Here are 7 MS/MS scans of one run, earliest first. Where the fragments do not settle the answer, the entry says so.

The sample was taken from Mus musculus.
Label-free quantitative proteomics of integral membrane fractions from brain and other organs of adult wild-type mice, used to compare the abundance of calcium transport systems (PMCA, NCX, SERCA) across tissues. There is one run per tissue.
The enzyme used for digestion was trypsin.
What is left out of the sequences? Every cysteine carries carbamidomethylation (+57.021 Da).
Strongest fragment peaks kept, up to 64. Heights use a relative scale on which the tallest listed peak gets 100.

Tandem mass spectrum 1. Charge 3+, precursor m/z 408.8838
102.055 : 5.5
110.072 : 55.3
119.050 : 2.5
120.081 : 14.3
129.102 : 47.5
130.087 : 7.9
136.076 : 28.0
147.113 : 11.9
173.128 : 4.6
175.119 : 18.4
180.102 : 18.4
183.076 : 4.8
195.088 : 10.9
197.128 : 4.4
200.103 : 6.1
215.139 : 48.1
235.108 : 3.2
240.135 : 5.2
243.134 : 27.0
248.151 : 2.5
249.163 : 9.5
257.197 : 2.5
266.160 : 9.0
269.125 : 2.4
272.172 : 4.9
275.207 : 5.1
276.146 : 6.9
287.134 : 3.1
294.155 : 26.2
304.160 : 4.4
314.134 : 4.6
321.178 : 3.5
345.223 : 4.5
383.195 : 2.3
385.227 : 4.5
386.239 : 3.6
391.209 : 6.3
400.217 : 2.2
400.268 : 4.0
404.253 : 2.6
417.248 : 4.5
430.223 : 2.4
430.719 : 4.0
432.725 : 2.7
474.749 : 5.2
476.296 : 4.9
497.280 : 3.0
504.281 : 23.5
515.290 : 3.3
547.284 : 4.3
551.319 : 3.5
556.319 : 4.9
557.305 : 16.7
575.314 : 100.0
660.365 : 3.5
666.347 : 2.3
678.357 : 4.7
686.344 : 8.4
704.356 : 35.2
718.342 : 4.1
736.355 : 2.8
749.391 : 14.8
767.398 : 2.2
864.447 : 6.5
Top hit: YIAQAYDKPR - 0.99
Explained intensity: 15%
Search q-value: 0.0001
Neutral mass: 1223.630 Da
Peak annotations:
102.055 : 5.5 ?
110.072 : 55.3 ?
119.050 : 2.5 ?
120.081 : 14.3 ?
129.102 : 47.5 ?
130.087 : 7.9 ?
136.076 : 28.0 imm. Y
147.113 : 11.9 ?
173.128 : 4.6 ?
175.119 : 18.4 y1
180.102 : 18.4 ?
183.076 : 4.8 ?
195.088 : 10.9 ?
197.128 : 4.4 ?
200.103 : 6.1 ?
215.139 : 48.1 ?
235.108 : 3.2 ?
240.135 : 5.2 ?
243.134 : 27.0 ?
248.151 : 2.5 ?
249.163 : 9.5 a2
257.197 : 2.5 ?
266.160 : 9.0 ?
269.125 : 2.4 ?
272.172 : 4.9 y2
275.207 : 5.1 ?
276.146 : 6.9 ?
287.134 : 3.1 ?
294.155 : 26.2 ?
304.160 : 4.4 ?
314.134 : 4.6 ?
321.178 : 3.5 ?
345.223 : 4.5 ?
383.195 : 2.3 ?
385.227 : 4.5 ?
386.239 : 3.6 ?
391.209 : 6.3 ?
400.217 : 2.2 ?
400.268 : 4.0 y3
404.253 : 2.6 ?
417.248 : 4.5 ?
430.223 : 2.4 y7-H2O²⁺
430.719 : 4.0 y7-NH3²⁺
432.725 : 2.7 ?
474.749 : 5.2 y8²⁺
476.296 : 4.9 ?
497.280 : 3.0 y4-H2O
504.281 : 23.5 ?
515.290 : 3.3 y4
547.284 : 4.3 b5
551.319 : 3.5 ?
556.319 : 4.9 ?
557.305 : 16.7 ?
575.314 : 100.0 ?
660.365 : 3.5 ?
666.347 : 2.3 ?
678.357 : 4.7 y5
686.344 : 8.4 ?
704.356 : 35.2 ?
718.342 : 4.1 ?
736.355 : 2.8 ?
749.391 : 14.8 y6
767.398 : 2.2 ?
864.447 : 6.5 ?

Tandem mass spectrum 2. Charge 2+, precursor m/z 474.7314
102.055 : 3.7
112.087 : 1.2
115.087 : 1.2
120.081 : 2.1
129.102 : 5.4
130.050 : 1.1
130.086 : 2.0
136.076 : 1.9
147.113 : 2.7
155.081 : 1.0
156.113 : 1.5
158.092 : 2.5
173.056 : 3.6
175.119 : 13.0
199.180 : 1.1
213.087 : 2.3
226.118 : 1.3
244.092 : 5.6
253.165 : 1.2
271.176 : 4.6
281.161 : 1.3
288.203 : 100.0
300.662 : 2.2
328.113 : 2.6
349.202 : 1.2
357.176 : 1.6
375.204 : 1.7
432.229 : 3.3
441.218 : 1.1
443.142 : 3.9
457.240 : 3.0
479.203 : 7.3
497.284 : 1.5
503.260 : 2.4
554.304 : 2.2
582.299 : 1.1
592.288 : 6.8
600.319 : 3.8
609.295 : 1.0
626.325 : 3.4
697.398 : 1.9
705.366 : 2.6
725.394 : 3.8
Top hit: DGALLGCSR - 0.99
Explained intensity: 20%
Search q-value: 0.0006
Neutral mass: 947.448 Da
Peak annotations:
102.055 : 3.7 ?
112.087 : 1.2 imm. R-NH3
115.087 : 1.2 ?
120.081 : 2.1 ?
129.102 : 5.4 ?
130.050 : 1.1 ?
130.086 : 2.0 ?
136.076 : 1.9 ?
147.113 : 2.7 ?
155.081 : 1.0 ?
156.113 : 1.5 ?
158.092 : 2.5 y1-NH3
173.056 : 3.6 b2
175.119 : 13.0 y1
199.180 : 1.1 ?
213.087 : 2.3 ?
226.118 : 1.3 ?
244.092 : 5.6 b3
253.165 : 1.2 ?
271.176 : 4.6 ?
281.161 : 1.3 ?
288.203 : 100.0 ?
300.662 : 2.2 ?
328.113 : 2.6 ?
349.202 : 1.2 ?
357.176 : 1.6 b4
375.204 : 1.7 ?
432.229 : 3.3 ?
441.218 : 1.1 ?
443.142 : 3.9 ?
457.240 : 3.0 ?
479.203 : 7.3 y4
497.284 : 1.5 ?
503.260 : 2.4 ?
554.304 : 2.2 ?
582.299 : 1.1 ?
592.288 : 6.8 y5
600.319 : 3.8 ?
609.295 : 1.0 ?
626.325 : 3.4 ?
697.398 : 1.9 ?
705.366 : 2.6 y6
725.394 : 3.8 ?
Probable second peptide in the scan: KRPDEVPDDDEPAGPMK, charge 4, m/z 474.73; its peaks: 147.113 (y1); 375.204 (y3); 432.229 (y4); 497.284 (b4); 600.319 (y6); 626.325 (b5); 725.394 (b6)

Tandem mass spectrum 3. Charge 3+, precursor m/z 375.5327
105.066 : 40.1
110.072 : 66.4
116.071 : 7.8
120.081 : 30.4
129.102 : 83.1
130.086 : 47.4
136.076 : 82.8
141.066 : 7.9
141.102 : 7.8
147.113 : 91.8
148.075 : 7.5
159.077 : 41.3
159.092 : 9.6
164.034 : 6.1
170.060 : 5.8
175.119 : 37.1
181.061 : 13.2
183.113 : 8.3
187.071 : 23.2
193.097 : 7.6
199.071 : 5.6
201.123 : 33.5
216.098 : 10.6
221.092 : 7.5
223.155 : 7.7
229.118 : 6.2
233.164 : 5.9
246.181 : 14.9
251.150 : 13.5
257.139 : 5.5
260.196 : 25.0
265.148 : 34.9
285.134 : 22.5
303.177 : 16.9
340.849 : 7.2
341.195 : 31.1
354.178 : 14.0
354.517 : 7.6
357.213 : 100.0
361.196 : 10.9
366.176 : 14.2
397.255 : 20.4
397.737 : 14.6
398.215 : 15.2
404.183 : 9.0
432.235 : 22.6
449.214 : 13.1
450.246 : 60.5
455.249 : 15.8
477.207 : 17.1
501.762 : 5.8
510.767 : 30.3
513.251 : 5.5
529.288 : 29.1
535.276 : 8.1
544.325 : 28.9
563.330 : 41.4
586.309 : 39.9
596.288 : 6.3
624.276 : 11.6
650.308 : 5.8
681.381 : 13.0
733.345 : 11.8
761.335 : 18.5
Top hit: SQDLHFHLK - 0.99
Explained intensity: 38%
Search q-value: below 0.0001
Neutral mass: 1123.576 Da
Peak annotations:
105.066 : 40.1 ?
110.072 : 66.4 imm. H
116.071 : 7.8 ?
120.081 : 30.4 imm. F
129.102 : 83.1 y1-H2O
130.086 : 47.4 y1-NH3
136.076 : 82.8 ?
141.066 : 7.9 ?
141.102 : 7.8 ?
147.113 : 91.8 y1
148.075 : 7.5 ?
159.077 : 41.3 ?
159.092 : 9.6 ?
164.034 : 6.1 ?
170.060 : 5.8 ?
175.119 : 37.1 ?
181.061 : 13.2 ?
183.113 : 8.3 ?
187.071 : 23.2 ?
193.097 : 7.6 ?
199.071 : 5.6 b2-NH3
201.123 : 33.5 ?
216.098 : 10.6 b2
221.092 : 7.5 ?
223.155 : 7.7 ?
229.118 : 6.2 ?
233.164 : 5.9 ?
246.181 : 14.9 ?
251.150 : 13.5 ?
257.139 : 5.5 ?
260.196 : 25.0 y2
265.148 : 34.9 ?
285.134 : 22.5 ?
303.177 : 16.9 ?
340.849 : 7.2 ?
341.195 : 31.1 y5²⁺
354.178 : 14.0 ?
354.517 : 7.6 ?
357.213 : 100.0 ?
361.196 : 10.9 ?
366.176 : 14.2 DLH internal
397.255 : 20.4 y3
397.737 : 14.6 y6²⁺
398.215 : 15.2 LHF internal
404.183 : 9.0 ?
432.235 : 22.6 ?
449.214 : 13.1 ?
450.246 : 60.5 ?
455.249 : 15.8 y7²⁺
477.207 : 17.1 ?
501.762 : 5.8 ?
510.767 : 30.3 y8-NH3²⁺
513.251 : 5.5 ?
529.288 : 29.1 ?
535.276 : 8.1 LHFH internal
544.325 : 28.9 y4
563.330 : 41.4 ?
586.309 : 39.9 ?
596.288 : 6.3 ?
624.276 : 11.6 ?
650.308 : 5.8 ?
681.381 : 13.0 y5
733.345 : 11.8 ?
761.335 : 18.5 ?

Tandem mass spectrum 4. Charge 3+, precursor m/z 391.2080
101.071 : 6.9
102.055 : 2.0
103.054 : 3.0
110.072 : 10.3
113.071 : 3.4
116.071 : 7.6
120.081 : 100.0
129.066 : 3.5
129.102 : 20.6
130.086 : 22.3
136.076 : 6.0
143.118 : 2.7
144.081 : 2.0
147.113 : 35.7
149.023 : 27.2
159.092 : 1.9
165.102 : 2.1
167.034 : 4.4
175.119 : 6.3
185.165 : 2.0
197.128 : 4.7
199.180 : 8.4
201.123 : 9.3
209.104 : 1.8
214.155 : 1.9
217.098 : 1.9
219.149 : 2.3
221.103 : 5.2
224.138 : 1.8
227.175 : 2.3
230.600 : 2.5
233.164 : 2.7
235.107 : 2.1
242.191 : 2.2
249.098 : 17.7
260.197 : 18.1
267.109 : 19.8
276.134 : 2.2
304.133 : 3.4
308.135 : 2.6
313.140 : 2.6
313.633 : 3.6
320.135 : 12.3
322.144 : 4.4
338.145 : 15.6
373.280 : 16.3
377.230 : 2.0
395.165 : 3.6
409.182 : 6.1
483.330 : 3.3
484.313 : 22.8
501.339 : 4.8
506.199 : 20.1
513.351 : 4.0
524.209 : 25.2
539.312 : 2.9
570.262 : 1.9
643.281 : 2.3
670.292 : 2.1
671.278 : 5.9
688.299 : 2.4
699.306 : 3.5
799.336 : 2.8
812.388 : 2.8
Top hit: EHAADFQLLK - 0.99
Explained intensity: 74%
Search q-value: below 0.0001
Neutral mass: 1170.602 Da
Peak annotations:
101.071 : 6.9 imm. Q
102.055 : 2.0 a1
103.054 : 3.0 ?
110.072 : 10.3 imm. H
113.071 : 3.4 ?
116.071 : 7.6 ?
120.081 : 100.0 imm. F
129.066 : 3.5 ?
129.102 : 20.6 y1-H2O
130.086 : 22.3 y1-NH3
136.076 : 6.0 ?
143.118 : 2.7 ?
144.081 : 2.0 ?
147.113 : 35.7 y1
149.023 : 27.2 ?
159.092 : 1.9 ?
165.102 : 2.1 ?
167.034 : 4.4 ?
175.119 : 6.3 ?
185.165 : 2.0 ?
197.128 : 4.7 ?
199.180 : 8.4 LL-CO internal
201.123 : 9.3 ?
209.104 : 1.8 HA internal
214.155 : 1.9 ?
217.098 : 1.9 ?
219.149 : 2.3 ?
221.103 : 5.2 ?
224.138 : 1.8 ?
227.175 : 2.3 LL internal
230.600 : 2.5 ?
233.164 : 2.7 ?
235.107 : 2.1 ?
242.191 : 2.2 ?
249.098 : 17.7 b2-H2O
260.197 : 18.1 y2
267.109 : 19.8 b2
276.134 : 2.2 FQ internal
304.133 : 3.4 ?
308.135 : 2.6 ?
313.140 : 2.6 ?
313.633 : 3.6 ?
320.135 : 12.3 b3-H2O
322.144 : 4.4 ?
338.145 : 15.6 b3
373.280 : 16.3 y3
377.230 : 2.0 ?
395.165 : 3.6 HAAD internal
409.182 : 6.1 b4
483.330 : 3.3 y4-H2O
484.313 : 22.8 y4-NH3
501.339 : 4.8 y4
506.199 : 20.1 b5-H2O
513.351 : 4.0 ?
524.209 : 25.2 b5
539.312 : 2.9 ?
570.262 : 1.9 ?
643.281 : 2.3 a6
670.292 : 2.1 ?
671.278 : 5.9 b6
688.299 : 2.4 ?
699.306 : 3.5 ?
799.336 : 2.8 b7
812.388 : 2.8 ?

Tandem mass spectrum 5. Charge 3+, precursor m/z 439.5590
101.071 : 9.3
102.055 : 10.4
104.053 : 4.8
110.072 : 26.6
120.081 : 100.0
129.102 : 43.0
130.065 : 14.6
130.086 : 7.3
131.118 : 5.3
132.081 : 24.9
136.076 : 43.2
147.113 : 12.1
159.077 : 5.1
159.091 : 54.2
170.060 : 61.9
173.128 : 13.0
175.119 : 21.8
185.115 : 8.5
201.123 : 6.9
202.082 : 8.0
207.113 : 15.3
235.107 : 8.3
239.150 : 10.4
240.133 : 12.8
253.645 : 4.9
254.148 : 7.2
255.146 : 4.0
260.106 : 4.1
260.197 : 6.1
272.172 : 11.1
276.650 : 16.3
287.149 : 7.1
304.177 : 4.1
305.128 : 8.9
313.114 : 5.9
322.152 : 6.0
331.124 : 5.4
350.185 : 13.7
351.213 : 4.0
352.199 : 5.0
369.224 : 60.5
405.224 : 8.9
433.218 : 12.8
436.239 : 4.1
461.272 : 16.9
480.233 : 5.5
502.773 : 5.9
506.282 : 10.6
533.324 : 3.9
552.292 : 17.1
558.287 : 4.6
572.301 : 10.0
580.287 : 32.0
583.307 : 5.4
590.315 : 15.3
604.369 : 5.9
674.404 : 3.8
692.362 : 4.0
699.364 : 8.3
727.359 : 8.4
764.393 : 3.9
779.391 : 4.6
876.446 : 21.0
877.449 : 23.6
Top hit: FREFFESNIK - 0.99
Explained intensity: 35%
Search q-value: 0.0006
Neutral mass: 1315.655 Da
Peak annotations:
101.071 : 9.3 ?
102.055 : 10.4 imm. E
104.053 : 4.8 ?
110.072 : 26.6 ?
120.081 : 100.0 imm. F
129.102 : 43.0 y1-H2O
130.065 : 14.6 ?
130.086 : 7.3 y1-NH3
131.118 : 5.3 ?
132.081 : 24.9 ?
136.076 : 43.2 ?
147.113 : 12.1 y1
159.077 : 5.1 ?
159.091 : 54.2 ?
170.060 : 61.9 ?
173.128 : 13.0 ?
175.119 : 21.8 ?
185.115 : 8.5 ?
201.123 : 6.9 ?
202.082 : 8.0 ?
207.113 : 15.3 ?
235.107 : 8.3 ?
239.150 : 10.4 ?
240.133 : 12.8 ?
253.645 : 4.9 ?
254.148 : 7.2 ?
255.146 : 4.0 ?
260.106 : 4.1 ?
260.197 : 6.1 y2
272.172 : 11.1 ?
276.650 : 16.3 ?
287.149 : 7.1 b2-NH3
304.177 : 4.1 b2
305.128 : 8.9 ?
313.114 : 5.9 ESN-H2O internal
322.152 : 6.0 ?
331.124 : 5.4 ESN internal
350.185 : 13.7 ?
351.213 : 4.0 ?
352.199 : 5.0 ?
369.224 : 60.5 ?
405.224 : 8.9 a3
433.218 : 12.8 b3
436.239 : 4.1 ?
461.272 : 16.9 y4
480.233 : 5.5 ?
502.773 : 5.9 ?
506.282 : 10.6 ?
533.324 : 3.9 ?
552.292 : 17.1 a4
558.287 : 4.6 ?
572.301 : 10.0 y5-H2O
580.287 : 32.0 b4
583.307 : 5.4 ?
590.315 : 15.3 y5
604.369 : 5.9 ?
674.404 : 3.8 ?
692.362 : 4.0 ?
699.364 : 8.3 a5
727.359 : 8.4 b5
764.393 : 3.9 ?
779.391 : 4.6 ?
876.446 : 21.0 ?
877.449 : 23.6 ?
Probable second peptide in the scan: WYASLQKPSWHPPR, charge 4, m/z 438.98; its peaks: 175.119 (y1); 272.172 (y2); 369.224 (y3); 506.282 (y4); 692.362 (y5); 779.391 (y6); 876.446 (y7)

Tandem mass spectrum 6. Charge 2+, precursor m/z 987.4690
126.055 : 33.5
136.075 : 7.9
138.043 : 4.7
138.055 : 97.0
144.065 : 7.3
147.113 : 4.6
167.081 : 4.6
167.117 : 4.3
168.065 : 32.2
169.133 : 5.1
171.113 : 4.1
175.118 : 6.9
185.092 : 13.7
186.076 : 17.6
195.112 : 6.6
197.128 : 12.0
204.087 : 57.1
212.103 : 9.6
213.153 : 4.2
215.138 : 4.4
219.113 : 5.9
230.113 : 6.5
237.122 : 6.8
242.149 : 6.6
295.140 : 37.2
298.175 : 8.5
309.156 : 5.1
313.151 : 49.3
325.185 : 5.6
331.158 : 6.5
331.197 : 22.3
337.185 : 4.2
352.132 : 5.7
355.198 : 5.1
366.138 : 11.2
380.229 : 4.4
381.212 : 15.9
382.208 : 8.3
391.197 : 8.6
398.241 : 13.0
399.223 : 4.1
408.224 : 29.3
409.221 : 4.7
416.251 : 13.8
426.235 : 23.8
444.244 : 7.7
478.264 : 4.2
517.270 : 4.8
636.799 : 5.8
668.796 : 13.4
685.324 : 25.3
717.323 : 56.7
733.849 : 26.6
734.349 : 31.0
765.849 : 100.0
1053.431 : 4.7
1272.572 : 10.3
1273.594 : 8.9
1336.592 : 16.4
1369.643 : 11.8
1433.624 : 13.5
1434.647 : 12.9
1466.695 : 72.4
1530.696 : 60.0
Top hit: GATTLPPPSVM[+15.9949]MEEVNER - 0.50; GATTLPPPSVMM[+15.9949]EEVNER - 0.40
Neutral mass: 1972.923 Da
Peak annotations under the best match:
126.055 : 33.5 ?
136.075 : 7.9 ?
138.043 : 4.7 ?
138.055 : 97.0 ?
144.065 : 7.3 ?
147.113 : 4.6 ?
167.081 : 4.6 ?
167.117 : 4.3 ?
168.065 : 32.2 ?
169.133 : 5.1 ?
171.113 : 4.1 ?
175.118 : 6.9 y1
185.092 : 13.7 ?
186.076 : 17.6 ?
195.112 : 6.6 ?
197.128 : 12.0 ?
204.087 : 57.1 ?
212.103 : 9.6 b3-H2O
213.153 : 4.2 ?
215.138 : 4.4 ?
219.113 : 5.9 ?
230.113 : 6.5 b3
237.122 : 6.8 ?
242.149 : 6.6 ?
295.140 : 37.2 ?
298.175 : 8.5 ?
309.156 : 5.1 ?
313.151 : 49.3 b4-H2O
325.185 : 5.6 ?
331.158 : 6.5 b4
331.197 : 22.3 ?
337.185 : 4.2 ?
352.132 : 5.7 ?
355.198 : 5.1 ?
366.138 : 11.2 ?
380.229 : 4.4 ?
381.212 : 15.9 PPSV internal
382.208 : 8.3 ?
391.197 : 8.6 ?
398.241 : 13.0 ?
399.223 : 4.1 ?
408.224 : 29.3 ?
409.221 : 4.7 ?
416.251 : 13.8 a5
426.235 : 23.8 b5-H2O
444.244 : 7.7 b5
478.264 : 4.2 PPPSV internal
517.270 : 4.8 y4
636.799 : 5.8 y11-CH4SO²⁺
668.796 : 13.4 y11²⁺
685.324 : 25.3 y12-CH4SO²⁺
717.323 : 56.7 y12²⁺
733.849 : 26.6 y13-CH4SO²⁺
734.349 : 31.0 y13-CH4SO²⁺ isotope
765.849 : 100.0 y13²⁺
1053.431 : 4.7 y8
1272.572 : 10.3 ?
1273.594 : 8.9 ?
1336.592 : 16.4 y11
1369.643 : 11.8 y12-CH4SO
1433.624 : 13.5 y12
1434.647 : 12.9 ?
1466.695 : 72.4 y13-CH4SO
1530.696 : 60.0 y13

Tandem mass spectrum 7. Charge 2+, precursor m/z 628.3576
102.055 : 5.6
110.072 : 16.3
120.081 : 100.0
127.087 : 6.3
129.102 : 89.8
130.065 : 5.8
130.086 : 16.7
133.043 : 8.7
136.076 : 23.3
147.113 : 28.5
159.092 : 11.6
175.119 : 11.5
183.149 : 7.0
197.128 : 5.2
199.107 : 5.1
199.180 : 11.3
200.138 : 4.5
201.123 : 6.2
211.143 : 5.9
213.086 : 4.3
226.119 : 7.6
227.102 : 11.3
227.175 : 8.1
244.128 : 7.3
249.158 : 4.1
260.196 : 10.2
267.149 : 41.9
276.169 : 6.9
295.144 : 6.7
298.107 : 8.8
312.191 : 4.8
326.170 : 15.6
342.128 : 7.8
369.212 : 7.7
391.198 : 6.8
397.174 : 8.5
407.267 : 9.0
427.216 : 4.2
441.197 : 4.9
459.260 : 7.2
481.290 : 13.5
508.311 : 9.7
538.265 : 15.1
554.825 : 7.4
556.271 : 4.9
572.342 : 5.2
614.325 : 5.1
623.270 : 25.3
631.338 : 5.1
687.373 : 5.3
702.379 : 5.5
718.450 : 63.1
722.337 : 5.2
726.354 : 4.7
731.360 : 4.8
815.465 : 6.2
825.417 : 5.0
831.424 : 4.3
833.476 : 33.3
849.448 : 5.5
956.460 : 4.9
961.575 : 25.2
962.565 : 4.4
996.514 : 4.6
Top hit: FFKDPLTFLK - 0.99
Explained intensity: 67%
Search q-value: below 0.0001
Neutral mass: 1254.701 Da
Peak annotations:
102.055 : 5.6 ?
110.072 : 16.3 ?
120.081 : 100.0 imm. F
127.087 : 6.3 ?
129.102 : 89.8 y1-H2O
130.065 : 5.8 ?
130.086 : 16.7 y1-NH3
133.043 : 8.7 ?
136.076 : 23.3 ?
147.113 : 28.5 y1
159.092 : 11.6 ?
175.119 : 11.5 ?
183.149 : 7.0 PL-CO internal
197.128 : 5.2 ?
199.107 : 5.1 ?
199.180 : 11.3 ?
200.138 : 4.5 ?
201.123 : 6.2 ?
211.143 : 5.9 PL internal
213.086 : 4.3 DP internal
226.119 : 7.6 ?
227.102 : 11.3 ?
227.175 : 8.1 ?
244.128 : 7.3 KD internal
249.158 : 4.1 ?
260.196 : 10.2 y2
267.149 : 41.9 a2
276.169 : 6.9 FK internal
295.144 : 6.7 b2
298.107 : 8.8 ?
312.191 : 4.8 PLT internal
326.170 : 15.6 DPL internal
342.128 : 7.8 ?
369.212 : 7.7 ?
391.198 : 6.8 FKD internal
397.174 : 8.5 ?
407.267 : 9.0 y3
427.216 : 4.2 DPLT internal
441.197 : 4.9 ?
459.260 : 7.2 PLTF internal
481.290 : 13.5 y8²⁺
508.311 : 9.7 y4
538.265 : 15.1 b4
554.825 : 7.4 y9²⁺
556.271 : 4.9 ?
572.342 : 5.2 PLTFL internal
614.325 : 5.1 ?
623.270 : 25.3 ?
631.338 : 5.1 ?
687.373 : 5.3 ?
702.379 : 5.5 ?
718.450 : 63.1 y6
722.337 : 5.2 ?
726.354 : 4.7 ?
731.360 : 4.8 ?
815.465 : 6.2 y7-H2O
825.417 : 5.0 ?
831.424 : 4.3 ?
833.476 : 33.3 y7
849.448 : 5.5 b7
956.460 : 4.9 ?
961.575 : 25.2 y8
962.565 : 4.4 ?
996.514 : 4.6 b8